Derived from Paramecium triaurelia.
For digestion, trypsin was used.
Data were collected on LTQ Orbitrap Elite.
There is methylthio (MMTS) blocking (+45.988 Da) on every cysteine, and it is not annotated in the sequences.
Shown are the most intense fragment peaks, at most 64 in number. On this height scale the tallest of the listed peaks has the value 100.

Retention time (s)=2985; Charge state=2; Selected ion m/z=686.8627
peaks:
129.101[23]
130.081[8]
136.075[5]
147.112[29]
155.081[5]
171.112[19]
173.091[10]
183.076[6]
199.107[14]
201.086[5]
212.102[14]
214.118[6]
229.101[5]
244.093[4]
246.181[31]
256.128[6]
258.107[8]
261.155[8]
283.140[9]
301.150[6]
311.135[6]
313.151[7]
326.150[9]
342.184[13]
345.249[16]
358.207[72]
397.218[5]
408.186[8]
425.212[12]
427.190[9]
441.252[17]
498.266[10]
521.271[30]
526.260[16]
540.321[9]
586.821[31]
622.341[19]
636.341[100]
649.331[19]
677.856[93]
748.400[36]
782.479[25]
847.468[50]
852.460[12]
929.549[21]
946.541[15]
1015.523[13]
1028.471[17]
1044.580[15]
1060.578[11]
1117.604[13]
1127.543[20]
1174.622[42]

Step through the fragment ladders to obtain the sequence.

Taking the precursor at m/z 686.8627 with its charge of 2+, we get a neutral mass of 1371.711 Da.

In the y series, reading runs from the C-terminus and begins at water plus a proton (19.018):
y1 147.112: +128.094 = K
y2 261.155: +114.043 = N
y3 358.207: +97.052 = P
y4 521.271: +163.064 = Y
y5 649.331: +128.060 = Q
y6 748.400: +99.069 = V
y7 847.468: +99.068 = V
y8 946.541: +99.073 = V
y9 1060.578: +114.037 = N
y10 1117.604: +57.026 = G
y11 1174.622: +57.018 = G
Final y -> MH+: 198.10 = possibly P + T (order not shown)

b ladder (N-terminus first), start = proton (1.007):
b2 199.107: +198.100 = possibly P + T (order not shown)
b3 256.128: +57.021 = G
b4 313.151: +57.023 = G
b5 427.190: +114.039 = N
b6 526.260: +99.070 = V
b? 852.460: +326.200 = a gap (residues unknown)
b? 1015.523: +163.063 = Y
Remaining mass between the last b ion and MH+ - H2O: 339.18 = a gap (residues unknown)

From these steps alone: <gap 198.100>GGNVVVQYPNK.

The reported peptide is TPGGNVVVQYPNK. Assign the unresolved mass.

198.100: TP, 198.100 by calculation
The whole peptide comes to 1371.715 Da, against 1371.711 measured.

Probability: 99%
Peak labels:
129.101  y1-H2O
136.075  Imm-Y
147.112  y1
155.081  int PG
171.112  a2
199.107  b2
212.102  int PN
214.118  int NV
256.128  b3
261.155  y2
313.151  b4
358.207  y3
425.212  int PGGNV
427.190  b5
498.266  a6
521.271  y4
526.260  b6
636.341  y12 2+
649.331  y5
677.856  parent-H2O 2+
748.400  y6
847.468  y7
852.460  b9
946.541  y8
1015.523  b10
1060.578  y9
1117.604  y10
1174.622  y11